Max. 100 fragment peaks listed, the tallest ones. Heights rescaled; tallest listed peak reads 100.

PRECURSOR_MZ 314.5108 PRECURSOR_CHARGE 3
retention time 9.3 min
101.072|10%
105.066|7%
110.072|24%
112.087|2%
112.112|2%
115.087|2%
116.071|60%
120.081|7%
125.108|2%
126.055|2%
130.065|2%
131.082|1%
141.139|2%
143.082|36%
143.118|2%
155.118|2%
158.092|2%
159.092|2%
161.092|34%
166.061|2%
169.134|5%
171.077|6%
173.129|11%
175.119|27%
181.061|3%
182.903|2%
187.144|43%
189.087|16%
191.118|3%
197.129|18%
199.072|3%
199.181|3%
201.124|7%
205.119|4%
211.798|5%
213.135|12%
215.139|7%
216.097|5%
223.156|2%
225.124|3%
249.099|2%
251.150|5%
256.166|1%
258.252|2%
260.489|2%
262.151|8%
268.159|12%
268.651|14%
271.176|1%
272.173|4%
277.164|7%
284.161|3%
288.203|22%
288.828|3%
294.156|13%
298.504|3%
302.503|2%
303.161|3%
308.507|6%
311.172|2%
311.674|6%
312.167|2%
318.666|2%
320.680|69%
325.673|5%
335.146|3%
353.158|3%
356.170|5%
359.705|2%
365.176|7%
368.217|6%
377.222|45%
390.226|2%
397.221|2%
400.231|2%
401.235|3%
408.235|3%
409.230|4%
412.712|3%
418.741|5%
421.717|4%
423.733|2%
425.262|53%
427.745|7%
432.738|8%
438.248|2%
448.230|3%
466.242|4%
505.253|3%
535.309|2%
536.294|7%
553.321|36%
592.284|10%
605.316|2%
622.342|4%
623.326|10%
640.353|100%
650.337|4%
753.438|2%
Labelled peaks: y1 (175.119); y2 (288.203); y3 (425.262); y3++ (213.135); y4 (553.321); y4++ (277.164); y5 (640.353); y5++ (320.680); y6 (753.438); y6++ (377.222); y7++ (427.745); b2 (189.087); y1-NH3 (158.092); y2-NH3 (271.176); y3-NH3 (408.235); y4-H2O (535.309); y4-NH3 (536.294); y4-NH3++ (268.651); y5-H2O (622.342); y5-NH3 (623.326); y5-H2O++ (311.674); y5-NH3++ (312.167); y6-H2O++ (368.217); y7-H2O++ (418.741); b2-H2O (171.077); b3-H2O (284.161); a2 (161.092); p-H2O+++ (308.507); LS-CO internal (173.129); TL-CO internal (187.144); TL-H2O internal (197.129); LS internal (201.124); TL internal (215.139); SQ internal (216.097); HL-CO internal (223.156); HL internal (251.150); SQH-H2O internal (335.146); SQH internal (353.158); LSQH internal (466.242); imm. Q (101.072); imm. H (110.072); imm. R-NH3 (112.087)
Top hit: STLSQHLR (confidence 99%)
Formula: C39H68N14O13
Precursor error: +1.6 ppm
Explained intensity: 69%
Source protein: Zinc finger protein 14 homolog (ZFP14, Q9HCL3)
Protein positions: 185-192
Residues the ladder does not order: none

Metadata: Organism: Homo sapiens. Sample details: strain: U2OS; material: cells; method: Q Exactive HF; fraction: F5. Cleaved with trypsin. Fragmentation was carried out by HCD.